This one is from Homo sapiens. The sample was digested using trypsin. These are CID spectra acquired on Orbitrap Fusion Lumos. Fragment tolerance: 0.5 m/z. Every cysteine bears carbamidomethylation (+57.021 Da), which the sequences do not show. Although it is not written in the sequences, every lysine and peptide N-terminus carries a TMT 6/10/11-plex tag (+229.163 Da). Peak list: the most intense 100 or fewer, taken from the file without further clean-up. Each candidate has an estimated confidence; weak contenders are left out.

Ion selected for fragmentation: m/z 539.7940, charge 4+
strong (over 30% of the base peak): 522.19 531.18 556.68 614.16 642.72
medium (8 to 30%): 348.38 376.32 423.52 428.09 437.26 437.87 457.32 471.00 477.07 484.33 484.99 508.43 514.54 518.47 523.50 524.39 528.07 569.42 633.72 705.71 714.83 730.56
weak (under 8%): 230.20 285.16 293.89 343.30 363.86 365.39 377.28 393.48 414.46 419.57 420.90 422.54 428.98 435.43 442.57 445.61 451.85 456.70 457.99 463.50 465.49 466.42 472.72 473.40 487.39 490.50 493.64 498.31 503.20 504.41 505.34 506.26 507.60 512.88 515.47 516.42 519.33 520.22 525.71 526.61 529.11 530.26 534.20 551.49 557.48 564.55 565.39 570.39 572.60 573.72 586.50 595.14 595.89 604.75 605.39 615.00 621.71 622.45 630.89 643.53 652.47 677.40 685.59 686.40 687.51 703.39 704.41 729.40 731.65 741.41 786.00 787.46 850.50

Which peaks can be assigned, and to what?
mz,ion
376.32,y1
484.33,y6 2+
528.07,y7 2+
556.68,y8 2+
614.16,y9 2+
714.83,y12 2+
343.30,b1
569.42,b3
729.40,b4
523.50,b8 2+
642.72,y10 2+ or b11-H2O 2+
377.28,y1 iso1
570.39,b3 iso1

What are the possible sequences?
1. LPECGSGDGSLQPPRK (99%)

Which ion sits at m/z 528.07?
For m/z 528.07, the assignment is y7 2+: the last 7 residues (SLQPPRK), charge 2+.

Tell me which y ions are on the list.
y1, y6, y7, y8, y9 and y12.